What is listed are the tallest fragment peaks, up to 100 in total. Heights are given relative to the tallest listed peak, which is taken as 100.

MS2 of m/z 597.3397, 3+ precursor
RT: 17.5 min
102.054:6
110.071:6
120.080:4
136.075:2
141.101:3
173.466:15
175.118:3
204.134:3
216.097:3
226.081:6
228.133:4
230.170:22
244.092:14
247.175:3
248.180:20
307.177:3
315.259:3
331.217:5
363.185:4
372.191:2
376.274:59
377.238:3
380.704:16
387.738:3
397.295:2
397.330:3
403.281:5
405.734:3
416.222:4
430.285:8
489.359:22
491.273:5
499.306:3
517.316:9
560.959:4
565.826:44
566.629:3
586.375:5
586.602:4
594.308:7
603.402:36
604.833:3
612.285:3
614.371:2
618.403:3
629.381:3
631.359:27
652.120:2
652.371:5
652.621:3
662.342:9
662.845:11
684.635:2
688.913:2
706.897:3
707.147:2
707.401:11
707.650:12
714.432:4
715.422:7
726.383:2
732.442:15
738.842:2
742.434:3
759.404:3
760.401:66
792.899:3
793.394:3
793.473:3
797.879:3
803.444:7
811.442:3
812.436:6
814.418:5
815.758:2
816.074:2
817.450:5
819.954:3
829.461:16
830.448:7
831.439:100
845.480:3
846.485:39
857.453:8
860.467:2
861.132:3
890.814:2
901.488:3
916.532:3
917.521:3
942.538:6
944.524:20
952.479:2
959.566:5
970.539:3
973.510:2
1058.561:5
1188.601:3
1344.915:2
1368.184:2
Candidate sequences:
#1 [TMT6plex]-TVSNEAINENLK[TMT6plex] (secure, 99%)
Modified residues: a TMT 6/10/11-plex tag on the N-terminus and a TMT 6/10/11-plex tag on K12
Elemental formula: C71[13C]8H134N18[15N]2O26
Mass error: -0.8 ppm
Cleavages seen: 11 of 11
Neutral mass: 1788.997 Da
Order not shown by the fragments: none
Fragment assignments: 376.274 = y1+, 489.359 = y2+, 603.402 = y3+, 732.442 = y4+, 846.485 = y5+, 959.566 = y6+, 331.217 = b1+, 430.285 = b2+, 517.316 = b3+, 631.359 = b4+, 760.401 = b5+, 831.439 = b6+, 944.524 = b7+, 1058.561 = b8+, 586.375 = y3-NH3+, 714.432 = y4-H2O+, 715.422 = y4-NH3+, 829.461 = y5-NH3+, 942.538 = y6-NH3+, 499.306 = b3-H2O+, 814.418 = b6-NH3+, 803.444 = a6+, 916.532 = a7+, 216.097 = NE-CO internal, 226.081 = NE-H2O internal, 228.133 = IN internal, 244.092 = NE internal, 102.054 = imm E, 230.170 = cleaved tag

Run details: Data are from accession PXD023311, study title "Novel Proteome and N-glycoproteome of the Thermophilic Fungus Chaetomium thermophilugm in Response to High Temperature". Sample: Thermochaetoides thermophila. The sample: strain: CGMCC 3.17990; material: mycelium; medium: CCM medium; time: 3 days growth; temperature: 30, 50 and 55 °C mixed in one TMT set; fraction: 13. Digestion protease: trypsin. Mass spectrometer: Q Exactive Plus. Fragmentation method: HCD.